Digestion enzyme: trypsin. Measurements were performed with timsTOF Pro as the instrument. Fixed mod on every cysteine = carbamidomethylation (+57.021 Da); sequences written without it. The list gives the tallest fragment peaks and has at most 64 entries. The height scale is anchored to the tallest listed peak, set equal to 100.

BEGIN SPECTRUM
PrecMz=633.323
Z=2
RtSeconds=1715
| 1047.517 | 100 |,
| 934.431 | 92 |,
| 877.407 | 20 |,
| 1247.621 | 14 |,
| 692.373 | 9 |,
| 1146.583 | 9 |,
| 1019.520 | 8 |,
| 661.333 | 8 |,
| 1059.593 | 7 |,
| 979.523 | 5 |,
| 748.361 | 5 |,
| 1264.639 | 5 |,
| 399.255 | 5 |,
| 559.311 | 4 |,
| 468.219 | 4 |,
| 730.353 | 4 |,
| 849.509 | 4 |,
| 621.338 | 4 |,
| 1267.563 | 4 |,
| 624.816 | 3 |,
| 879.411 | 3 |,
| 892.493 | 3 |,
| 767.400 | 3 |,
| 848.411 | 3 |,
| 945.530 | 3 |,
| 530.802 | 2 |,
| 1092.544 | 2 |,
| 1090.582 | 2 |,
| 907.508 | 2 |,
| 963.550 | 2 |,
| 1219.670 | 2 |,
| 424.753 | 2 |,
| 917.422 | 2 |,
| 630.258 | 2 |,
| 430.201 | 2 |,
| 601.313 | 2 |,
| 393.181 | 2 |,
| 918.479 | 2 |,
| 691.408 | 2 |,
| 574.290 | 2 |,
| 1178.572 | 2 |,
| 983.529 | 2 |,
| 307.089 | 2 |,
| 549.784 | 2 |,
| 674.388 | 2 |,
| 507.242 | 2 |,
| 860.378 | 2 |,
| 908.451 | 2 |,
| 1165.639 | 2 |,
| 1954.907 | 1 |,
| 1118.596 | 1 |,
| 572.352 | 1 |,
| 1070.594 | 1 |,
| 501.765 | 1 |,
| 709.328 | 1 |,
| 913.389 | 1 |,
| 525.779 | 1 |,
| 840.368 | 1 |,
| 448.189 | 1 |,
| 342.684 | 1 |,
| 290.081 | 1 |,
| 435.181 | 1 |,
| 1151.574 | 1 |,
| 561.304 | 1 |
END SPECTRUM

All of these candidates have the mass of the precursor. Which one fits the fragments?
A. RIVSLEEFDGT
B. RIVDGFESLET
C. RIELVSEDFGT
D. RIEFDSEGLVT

Candidate D. How many b and y ions match? 1 for A, 1 for B, 1 for C and 6 for D.

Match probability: 0.99
What each peak is: 430.201 (b7-H2O^2), 624.816 (p-NH3^2), 661.333 (b5), 730.353 (b6-H2O), 748.361 (b6), 860.378 (b7-NH3), 877.407 (b7), 934.431 (b8), 1019.520 (a9), 1047.517 (b9), 1146.583 (b10)